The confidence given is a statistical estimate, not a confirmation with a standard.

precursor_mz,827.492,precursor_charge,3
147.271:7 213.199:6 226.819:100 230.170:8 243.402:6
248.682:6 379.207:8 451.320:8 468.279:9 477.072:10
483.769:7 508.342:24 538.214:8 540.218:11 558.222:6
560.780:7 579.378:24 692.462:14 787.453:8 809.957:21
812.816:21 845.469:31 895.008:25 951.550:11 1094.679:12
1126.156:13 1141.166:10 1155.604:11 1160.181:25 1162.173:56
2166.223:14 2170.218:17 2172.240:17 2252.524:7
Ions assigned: 451.320 [y1], 508.342 [y2], 579.378 [y3], 692.462 [y4], 468.279 [b1], 809.957 [b8++], 845.469 [b9++], 895.008 [b10++], 951.550 [b11++]
Potential peptides:
1. [TMTpro]-YK[TMTpro]QEQTPLAVIAGK[TMTpro] and a sodium ion in place of a proton (+21.982 Da), position not fixed by the fragments - very likely

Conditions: The proteins were cleaved with trypsin. The instrument in this experiment was Orbitrap Fusion Lumos.